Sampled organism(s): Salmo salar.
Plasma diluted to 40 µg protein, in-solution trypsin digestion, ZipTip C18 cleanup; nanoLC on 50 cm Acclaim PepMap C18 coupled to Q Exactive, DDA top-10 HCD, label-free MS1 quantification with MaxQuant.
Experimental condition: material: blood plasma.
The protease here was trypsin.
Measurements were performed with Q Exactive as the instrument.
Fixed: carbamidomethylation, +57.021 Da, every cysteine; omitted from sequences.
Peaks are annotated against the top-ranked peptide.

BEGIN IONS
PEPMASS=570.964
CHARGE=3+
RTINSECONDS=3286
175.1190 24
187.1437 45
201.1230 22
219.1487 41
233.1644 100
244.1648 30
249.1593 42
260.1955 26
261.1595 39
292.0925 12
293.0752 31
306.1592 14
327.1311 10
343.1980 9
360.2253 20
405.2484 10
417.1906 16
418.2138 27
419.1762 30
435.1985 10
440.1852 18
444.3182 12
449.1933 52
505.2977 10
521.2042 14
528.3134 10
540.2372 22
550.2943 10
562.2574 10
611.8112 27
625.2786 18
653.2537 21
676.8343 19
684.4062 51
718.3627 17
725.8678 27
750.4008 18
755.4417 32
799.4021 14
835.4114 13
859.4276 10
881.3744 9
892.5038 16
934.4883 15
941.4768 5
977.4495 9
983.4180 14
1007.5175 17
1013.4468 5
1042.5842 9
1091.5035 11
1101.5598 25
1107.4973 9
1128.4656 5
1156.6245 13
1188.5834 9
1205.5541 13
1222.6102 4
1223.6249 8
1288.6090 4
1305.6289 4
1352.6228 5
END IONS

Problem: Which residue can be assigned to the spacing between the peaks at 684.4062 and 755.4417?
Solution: The separation is 71.0355, consistent with alanine (A) at residue mass 71.0371.

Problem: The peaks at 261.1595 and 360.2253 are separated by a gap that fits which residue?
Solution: Gap of 99.0658 observed, consistent with residue mass 99.0684 for valine (V).

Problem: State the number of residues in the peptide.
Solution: Length: 16 residues.

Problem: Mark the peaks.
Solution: y7 at 684.4062; y8 +A at 755.4417; y9 +H at 892.5038; y10 +D at 1007.5175; y12 +SQ at 1222.6102; y12²⁺ at 611.8112; y14²⁺ +VE at 725.8678; y15²⁺ +F at 799.4021; b2 +IF at 261.1595; b3 +V at 360.2253; y3-NH3 at 343.1980; b11-H2O²⁺ at 562.2574; a2 at 233.1644

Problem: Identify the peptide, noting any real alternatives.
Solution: IFVESQDHAGGPLNVK (very strong, 99%)

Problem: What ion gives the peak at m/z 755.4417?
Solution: The m/z 755.4417 peak is y8, meaning the last 8 residues (AGGPLNVK), charge 1+.

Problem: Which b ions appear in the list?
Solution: b2 and b3.